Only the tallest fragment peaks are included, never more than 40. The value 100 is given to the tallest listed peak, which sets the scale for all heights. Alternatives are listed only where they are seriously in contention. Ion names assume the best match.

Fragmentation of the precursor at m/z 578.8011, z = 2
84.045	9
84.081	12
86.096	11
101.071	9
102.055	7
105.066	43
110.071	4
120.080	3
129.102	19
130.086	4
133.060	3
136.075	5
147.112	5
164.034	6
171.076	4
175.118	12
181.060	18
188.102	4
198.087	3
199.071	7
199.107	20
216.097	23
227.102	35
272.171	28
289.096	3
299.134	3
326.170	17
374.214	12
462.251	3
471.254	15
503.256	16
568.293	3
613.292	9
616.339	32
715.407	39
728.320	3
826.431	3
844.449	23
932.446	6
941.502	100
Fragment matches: 175.12: y1+ +R, 374.21: y3+ +AQ, 503.26: y4+ +E, 616.34: y5+ +L, 715.41: y6+ +V, 844.45: y7+ +E, 941.50: y8+ +P, 471.25: y8++, 216.10: b2+ +SQ, 826.43: y7-H2O+, 462.25: y8-H2O++, 198.09: b2-H2O+, 199.07: b2-NH3+, 188.10: a2+, 199.11: PE-CO internal, 227.10: PE internal, 326.17: PEV internal, 568.29: PEVLE internal, 84.05: imm(E-H2O), 86.10: imm(L/I), 101.07: imm(Q), 102.06: imm(E)
Rank 1: SQPEVLEAQR
Match confidence: 0.99
Other possibilities: none
Mods: none
Theoretical neutral mass: 1155.5884 Da
Mass error: -0.7 ppm
Matched intensity: 69%
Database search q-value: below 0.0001
Protein match: CANX (MEDL_52461, A0A8S3UBU6)
Protein positions: 473-482
Organism: Mytilus edulis
Order not fixed by the main ion series: S1-Q2, A8-Q9

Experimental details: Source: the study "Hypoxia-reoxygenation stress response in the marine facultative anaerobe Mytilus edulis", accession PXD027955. The analysed material came from Mytilus edulis. Conditions of this sample: material: digestive gland mitochondria; extract: phosphoprotein enrichment; treatment: normoxic control. Proteolysis: trypsin. Instrument of acquisition: Q Exactive.